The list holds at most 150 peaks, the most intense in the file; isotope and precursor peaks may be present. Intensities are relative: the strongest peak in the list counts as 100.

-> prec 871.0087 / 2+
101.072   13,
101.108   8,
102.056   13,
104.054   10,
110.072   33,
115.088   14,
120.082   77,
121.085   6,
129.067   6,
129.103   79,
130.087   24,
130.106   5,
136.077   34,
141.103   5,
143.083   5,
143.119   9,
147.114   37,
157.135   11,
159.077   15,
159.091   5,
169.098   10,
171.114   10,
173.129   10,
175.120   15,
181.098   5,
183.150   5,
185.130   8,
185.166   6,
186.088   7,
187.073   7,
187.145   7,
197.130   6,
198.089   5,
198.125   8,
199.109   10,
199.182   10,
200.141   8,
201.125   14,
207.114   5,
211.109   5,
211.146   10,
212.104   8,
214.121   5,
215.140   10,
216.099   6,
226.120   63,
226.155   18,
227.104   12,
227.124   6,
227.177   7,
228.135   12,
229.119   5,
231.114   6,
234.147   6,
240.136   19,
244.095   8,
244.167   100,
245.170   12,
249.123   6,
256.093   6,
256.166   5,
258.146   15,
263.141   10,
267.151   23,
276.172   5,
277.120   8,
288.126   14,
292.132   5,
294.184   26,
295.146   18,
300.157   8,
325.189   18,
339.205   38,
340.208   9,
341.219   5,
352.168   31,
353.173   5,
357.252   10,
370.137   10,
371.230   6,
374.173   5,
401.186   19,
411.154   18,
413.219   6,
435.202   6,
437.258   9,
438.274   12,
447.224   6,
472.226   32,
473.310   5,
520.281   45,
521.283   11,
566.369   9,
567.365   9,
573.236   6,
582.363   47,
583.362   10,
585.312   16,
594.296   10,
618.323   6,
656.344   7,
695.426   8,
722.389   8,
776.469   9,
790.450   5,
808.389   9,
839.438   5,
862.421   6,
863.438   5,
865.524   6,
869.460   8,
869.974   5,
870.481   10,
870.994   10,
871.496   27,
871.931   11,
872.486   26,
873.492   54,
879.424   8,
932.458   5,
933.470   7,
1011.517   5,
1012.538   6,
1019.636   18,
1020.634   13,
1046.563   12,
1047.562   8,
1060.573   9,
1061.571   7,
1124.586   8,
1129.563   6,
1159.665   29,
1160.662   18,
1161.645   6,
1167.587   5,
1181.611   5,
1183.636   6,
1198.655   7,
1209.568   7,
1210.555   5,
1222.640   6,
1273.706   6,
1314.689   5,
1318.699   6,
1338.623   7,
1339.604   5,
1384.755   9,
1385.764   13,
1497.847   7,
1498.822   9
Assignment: FFGLEKPNLIPQIPK - 0.99
Share of listed intensity explained: 41% | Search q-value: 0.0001 | Organism: Candida albicans | Precursor neutral mass: 1740.003 Da | Residues the ladder does not order: L4-E5, P7-N8, P11-Q12
Annotation:
y1: 147.114
y2: 244.167
y3: 357.252
y5: 582.363
y9: 1019.636
y12(2+): 695.426
b2: 295.146
b3: 352.168
b5: 594.296
b6: 722.389
b8: 933.470
b9: 1046.563
b10: 1159.665
b12: 1384.755
b13: 1497.847
y1-18: 129.103
y1-17: 130.087
y2-18: 226.155
a2: 267.151
internal-GLE: 300.157
internal-PNL: 325.189
internal-IPQ: 339.205
internal-NLI: 341.219
internal-LEK: 371.230
internal-PNLI: 438.274
internal-FGLE: 447.224
Q immonium: 101.072
K immonium: 101.108
E immonium: 102.056
F immonium: 120.082
F immonium M+1: 121.085
y1-18 M+1: 130.106
y2 M+1: 245.170
internal-IPQ M+1: 340.208
b3 M+1: 353.173
y5 M+1: 583.362
y9 M+1: 1020.634
b9 M+1: 1047.562
b10 M+1: 1160.662
b12 M+1: 1385.764

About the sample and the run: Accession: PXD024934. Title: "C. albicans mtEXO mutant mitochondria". The biological material was derived from Candida albicans. Experimental condition: material: isolated mitochondria; extract: FASP trypsin digest. The protein sample was treated with trypsin for digestion. Spectra were recorded on LTQ Orbitrap Elite using HCD fragmentation.